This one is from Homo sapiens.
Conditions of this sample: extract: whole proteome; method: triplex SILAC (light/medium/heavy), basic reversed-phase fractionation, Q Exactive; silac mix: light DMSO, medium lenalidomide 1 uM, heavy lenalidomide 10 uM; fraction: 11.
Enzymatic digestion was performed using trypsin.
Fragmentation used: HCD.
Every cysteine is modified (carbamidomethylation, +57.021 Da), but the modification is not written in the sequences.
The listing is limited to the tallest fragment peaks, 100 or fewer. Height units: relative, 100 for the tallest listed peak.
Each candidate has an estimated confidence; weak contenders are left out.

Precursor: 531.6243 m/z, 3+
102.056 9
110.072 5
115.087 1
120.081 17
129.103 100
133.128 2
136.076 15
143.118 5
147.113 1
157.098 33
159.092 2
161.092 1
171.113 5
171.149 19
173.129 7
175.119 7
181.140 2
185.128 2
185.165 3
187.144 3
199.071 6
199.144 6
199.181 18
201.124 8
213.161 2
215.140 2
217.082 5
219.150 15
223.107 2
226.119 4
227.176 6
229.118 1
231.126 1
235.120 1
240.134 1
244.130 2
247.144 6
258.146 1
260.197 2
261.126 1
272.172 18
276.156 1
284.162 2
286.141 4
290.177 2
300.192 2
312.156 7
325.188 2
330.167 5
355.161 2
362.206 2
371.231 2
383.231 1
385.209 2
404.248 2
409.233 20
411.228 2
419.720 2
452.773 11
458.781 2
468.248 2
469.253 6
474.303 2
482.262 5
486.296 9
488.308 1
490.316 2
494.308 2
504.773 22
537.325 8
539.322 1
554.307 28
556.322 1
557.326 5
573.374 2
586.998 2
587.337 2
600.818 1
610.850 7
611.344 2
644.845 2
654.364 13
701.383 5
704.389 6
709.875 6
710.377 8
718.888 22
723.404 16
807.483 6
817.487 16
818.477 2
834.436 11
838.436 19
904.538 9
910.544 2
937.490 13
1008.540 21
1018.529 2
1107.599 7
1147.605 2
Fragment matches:
m/z 175.119: y(1)
m/z 272.172: y(2)
m/z 409.233: y(3)
m/z 537.325: y(4)
m/z 723.404: y(5)
m/z 362.206: y(5) 2+
m/z 838.436: y(6)
m/z 419.720: y(6) 2+
m/z 469.253: y(7) 2+
m/z 1008.540: y(8)
m/z 504.773: y(8) 2+
m/z 1107.599: y(9)
m/z 554.307: y(9) 2+
m/z 610.850: y(10) 2+
m/z 654.364: y(11) 2+
m/z 718.888: y(12) 2+
m/z 157.098: b(2)
m/z 286.141: b(3)
m/z 709.875: b(13) 2+
m/z 710.377: y(12)-NH3 2+
m/z 355.161: b(4)-H2O
m/z 468.248: b(5)-H2O
m/z 129.103: a(2)
m/z 258.146: a(3)
m/z 143.118: int(VA-CO)
m/z 171.113: int(VA)
m/z 173.129: int(SI-CO)
m/z 185.165: int(IV-CO)
m/z 199.071: int(ES-H2O)
m/z 201.124: int(SI)
m/z 213.161: int(IV)
m/z 217.082: int(ES)
m/z 229.118: int(VE)
m/z 235.120: int(HP)
m/z 300.192: int(SIV)
m/z 312.156: int(ESI-H2O)
m/z 330.167: int(ESI)
m/z 371.231: int(SIVA)
m/z 385.209: int(VAVD)
m/z 102.056: imm. E
m/z 110.072: imm. H
m/z 159.092: imm. W
Peptide: GVESIVAVDWKHPR
ID confidence: 0.99
Modifications: none | Theoretical neutral mass: 1591.8471 Da | Precursor error: +2.5 ppm | Intensity explained: 63% | Protein's organism: Homo sapiens